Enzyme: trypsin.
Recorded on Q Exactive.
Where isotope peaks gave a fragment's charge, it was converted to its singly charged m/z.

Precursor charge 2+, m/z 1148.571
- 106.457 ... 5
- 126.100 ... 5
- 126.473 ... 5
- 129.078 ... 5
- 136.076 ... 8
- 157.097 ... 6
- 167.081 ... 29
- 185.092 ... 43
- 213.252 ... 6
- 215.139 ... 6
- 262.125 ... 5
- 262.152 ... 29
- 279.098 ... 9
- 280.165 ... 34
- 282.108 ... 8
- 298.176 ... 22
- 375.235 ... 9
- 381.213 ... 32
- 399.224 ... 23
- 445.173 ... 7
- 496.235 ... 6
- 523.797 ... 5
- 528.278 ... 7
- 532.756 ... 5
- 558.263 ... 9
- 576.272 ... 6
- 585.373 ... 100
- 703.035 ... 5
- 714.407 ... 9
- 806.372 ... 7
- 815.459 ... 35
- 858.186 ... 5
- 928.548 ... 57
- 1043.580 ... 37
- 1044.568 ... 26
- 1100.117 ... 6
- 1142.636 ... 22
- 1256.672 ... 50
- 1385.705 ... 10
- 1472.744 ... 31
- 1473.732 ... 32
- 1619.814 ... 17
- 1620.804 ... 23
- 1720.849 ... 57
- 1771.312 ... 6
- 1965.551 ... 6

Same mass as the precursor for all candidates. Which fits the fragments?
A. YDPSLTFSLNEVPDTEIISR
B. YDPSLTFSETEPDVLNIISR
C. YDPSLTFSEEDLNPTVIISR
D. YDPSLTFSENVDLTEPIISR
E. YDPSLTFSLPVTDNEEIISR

Answer: D, YDPSLTFSENVDLTEPIISR. Tally of matched b and y ions: 8 for A, 9 for B, 9 for C, 15 for D and 8 for E.

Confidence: 99%
Peak identities: 585.373 is y5, 928.548 is y8, 1720.849 is y15, 1256.672 is y11, 185.092 is internal PS, 1043.580 is y9, 815.459 is y7, 280.165 is internal PSL-18, 1472.744 is y13, 167.081 is internal PS-18, 262.152 is y2, 399.224 is internal PSLT, 1620.804 is y14 isotope, 1142.636 is y10, 298.176 is internal PSL, 1619.814 is y14, 1385.705 is y12, 279.098 is b2, 375.235 is y3, 714.407 is y6, 558.263 is b5-18, 136.076 is Y immonium, 445.173 is b4-18, 806.372 is b7-18, 215.139 is internal LT, 576.272 is b5, 157.097 is internal PS-28